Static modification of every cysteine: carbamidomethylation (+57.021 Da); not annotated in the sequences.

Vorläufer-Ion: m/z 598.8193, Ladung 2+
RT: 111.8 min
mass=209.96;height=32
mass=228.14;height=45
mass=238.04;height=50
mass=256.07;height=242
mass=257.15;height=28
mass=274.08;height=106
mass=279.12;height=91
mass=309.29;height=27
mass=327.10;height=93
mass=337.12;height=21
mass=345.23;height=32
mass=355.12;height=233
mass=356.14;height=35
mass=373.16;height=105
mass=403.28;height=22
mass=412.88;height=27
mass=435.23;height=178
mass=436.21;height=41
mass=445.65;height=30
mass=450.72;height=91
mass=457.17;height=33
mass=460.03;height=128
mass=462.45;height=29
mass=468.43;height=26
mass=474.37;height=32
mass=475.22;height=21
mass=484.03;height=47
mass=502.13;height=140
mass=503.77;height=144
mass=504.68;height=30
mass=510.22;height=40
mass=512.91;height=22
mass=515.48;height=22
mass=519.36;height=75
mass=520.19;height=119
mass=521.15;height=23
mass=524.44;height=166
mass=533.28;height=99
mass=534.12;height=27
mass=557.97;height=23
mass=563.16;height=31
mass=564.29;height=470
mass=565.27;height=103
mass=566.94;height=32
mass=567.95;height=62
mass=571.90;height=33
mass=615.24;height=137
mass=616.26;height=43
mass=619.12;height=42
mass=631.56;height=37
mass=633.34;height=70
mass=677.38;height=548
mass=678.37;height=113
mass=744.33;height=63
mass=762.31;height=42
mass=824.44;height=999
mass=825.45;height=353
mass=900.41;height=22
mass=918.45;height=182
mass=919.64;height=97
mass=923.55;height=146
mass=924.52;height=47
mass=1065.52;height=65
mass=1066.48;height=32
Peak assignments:
* 256.07 = b3-H2O
* 274.08 = b3
* 279.12 = y2
* 345.23 = a4
* 355.12 = b4-H2O
* 373.16 = b4
* 435.23 = y3
* 436.21 = y3 iso1
* 502.13 = b5-H2O
* 503.77 = y8-H2O++
* 512.91 = y8++
* 520.19 = b5
* 521.15 = b5 iso1
* 533.28 = b9++
* 564.29 = y4
* 565.27 = y4 iso1
* 615.24 = b6-H2O
* 616.26 = b6-H2O iso1
* 633.34 = b6
* 677.38 = y5
* 678.37 = y5 iso1
* 744.33 = b7-H2O
* 762.31 = b7
* 824.44 = y6
* 825.45 = y6 iso1
* 900.41 = b8-H2O
* 918.45 = b8
* 919.64 = b8 iso1
* 923.55 = y7
* 924.52 = y7 iso1
* 1065.52 = b9
* 1066.48 = b9 iso1
Hits:
* DGTVFIERFL (99%)
Modifications: none | Calculated mass: 1195.6237 Da | Mass error: +0.3 ppm | Backbone bonds with an ion: 8 of 9 | Protein match: Pyruvate carboxylase (pyr1, Q9UUE1) | Location: 228-237 | Organism: Schizosaccharomyces pombe | Stretches of unproven order: D1-G2

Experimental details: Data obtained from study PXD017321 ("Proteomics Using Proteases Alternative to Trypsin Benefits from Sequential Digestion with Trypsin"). The sample was taken from Schizosaccharomyces pombe OY26. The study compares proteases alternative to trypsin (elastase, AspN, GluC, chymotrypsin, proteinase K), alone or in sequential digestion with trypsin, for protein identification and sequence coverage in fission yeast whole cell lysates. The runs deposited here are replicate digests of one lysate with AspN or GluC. The sample: strain: oy26; material: whole cell lysate; extract: in-gel digest with AspN. The peptides result from digestion with Asp-N. Data were collected with CID fragmentation on LTQ Orbitrap Elite. Expect fragment mass errors of up to 0.5 m/z.